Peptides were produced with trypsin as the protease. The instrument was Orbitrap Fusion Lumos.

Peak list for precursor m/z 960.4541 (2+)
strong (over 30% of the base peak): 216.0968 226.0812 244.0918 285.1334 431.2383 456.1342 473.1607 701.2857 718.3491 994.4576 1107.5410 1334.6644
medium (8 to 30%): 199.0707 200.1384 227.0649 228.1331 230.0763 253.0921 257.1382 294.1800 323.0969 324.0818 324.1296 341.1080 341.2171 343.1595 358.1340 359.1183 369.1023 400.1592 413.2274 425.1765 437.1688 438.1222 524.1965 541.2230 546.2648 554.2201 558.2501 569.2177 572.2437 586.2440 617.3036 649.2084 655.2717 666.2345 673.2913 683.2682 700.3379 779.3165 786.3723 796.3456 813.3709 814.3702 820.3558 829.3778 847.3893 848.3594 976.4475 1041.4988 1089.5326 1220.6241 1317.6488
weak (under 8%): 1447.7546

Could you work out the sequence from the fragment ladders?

A neutral mass of 1918.894 Da follows from the precursor at m/z 960.4541 with charge 2+.

The y ions, taken from the C-terminus, build up from water plus a proton (19.018):
y2 294.1800: +275.1622 = tentatively F + K, order unknown
y3 431.2383: +137.0583 = H
y4 546.2648: +115.0265 = D
y5 617.3036: +71.0388 = A
y6 718.3491: +101.0455 = T
y7 847.3893: +129.0402 = E
y8 994.4576: +147.0683 = F
y9 1107.5410: +113.0834 = L/I
y10 1220.6241: +113.0831 = L/I
y11 1334.6644: +114.0403 = N
y12 1447.7546: +113.0902 = L/I
The whole peptide (MH+) lies 472.15 above the last y ion, matching an unresolved gap

The b ions, taken from the N-terminus, build up from a proton (1.007):
b2 244.0918: +243.0845 = tentatively D + Q, or E + N, or G + W, order unknown
b3 358.1340: +114.0422 = N
b4 473.1607: +115.0267 = D
b5 586.2440: +113.0833 = L/I
b7 813.3709: +227.1269 = tentatively A + R, or L/I + N, or Q + V, order unknown

Result: <gap 243.0845>NDLNLLFETADH<gap 275.1622>, incomplete where a mass is shown. Mass does not tell L from I, so L stands for either.

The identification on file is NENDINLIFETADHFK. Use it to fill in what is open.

243.0845 Da is NE, whose residues add up to 243.086.
275.1622 Da is FK, whose residues add up to 275.163.
Peptide mass: 1918.906 Da (calculated).

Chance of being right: 99%
Identified fragments: y_8 = 994.4576; y_3 = 431.2383; b_2 = 244.0918; y_9 = 1107.5410; b_4 = 473.1607; y_11 = 1334.6644; b_4-17 = 456.1342; int HF = 285.1334; b_2-18 = 226.0812; y_6 = 718.3491; a_2 = 216.0968; y_10 = 1220.6241; y_7 = 847.3893; int NDI = 343.1595; int ND = 230.0763; y_2 = 294.1800; y_4 = 546.2648; b_3-17 = 341.1080; int INL = 341.2171; int IN = 228.1331; y_5 = 617.3036; y_8-18 = 976.4475; int END = 359.1183; y_7-18 = 829.3778; b_7-17 = 796.3456; b_5-17 = 569.2177; b_3 = 358.1340; b_5 = 586.2440; y_11-17 = 1317.6488; int HF-28 = 257.1382; int DHF = 400.1592; int DH = 253.0921; y_9-18 = 1089.5326; int ADH = 324.1296; int TADH = 425.1765; a_5 = 558.2501; y_3-18 = 413.2274; b_7 = 813.3709; y_6-18 = 700.3379; b_2-17 = 227.0649; int IN-28 = 200.1384; y_12 = 1447.7546